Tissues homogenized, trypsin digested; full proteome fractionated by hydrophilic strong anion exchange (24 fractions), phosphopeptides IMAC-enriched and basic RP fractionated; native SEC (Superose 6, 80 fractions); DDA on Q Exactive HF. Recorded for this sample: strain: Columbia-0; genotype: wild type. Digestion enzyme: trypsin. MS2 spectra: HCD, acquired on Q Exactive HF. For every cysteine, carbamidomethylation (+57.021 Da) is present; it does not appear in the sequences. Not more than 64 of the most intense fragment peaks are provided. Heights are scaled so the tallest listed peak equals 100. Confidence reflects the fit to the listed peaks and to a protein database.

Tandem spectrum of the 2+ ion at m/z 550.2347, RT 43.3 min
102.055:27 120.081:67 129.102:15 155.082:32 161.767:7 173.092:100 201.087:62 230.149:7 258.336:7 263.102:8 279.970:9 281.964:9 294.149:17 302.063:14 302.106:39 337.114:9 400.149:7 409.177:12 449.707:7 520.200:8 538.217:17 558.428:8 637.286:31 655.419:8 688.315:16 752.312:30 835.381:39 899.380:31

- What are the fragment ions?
  294.149: y2 +M(ox)K | 409.177: y3 +D | 538.217: y4 +E | 637.286: y5 +V | 752.312: y6 +D | 899.380: y7 +F | 201.087: b2 +AE | 129.102: y1-H2O | 230.149: y2-CH4SO | 688.315: y6-CH4SO | 835.381: y7-CH4SO | 173.092: a2 | 263.102: int. FD | 102.055: immonium E | 120.081: immonium F

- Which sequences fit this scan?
  AEFDVEDM(ox)K (confidence 99%)

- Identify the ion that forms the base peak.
  At m/z 173.092: a2, corresponding to the first 2 residues (AE), charge 1+, minus CO.

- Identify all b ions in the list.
  b2.

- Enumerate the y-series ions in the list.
  y2, y3, y4, y5, y6 and y7.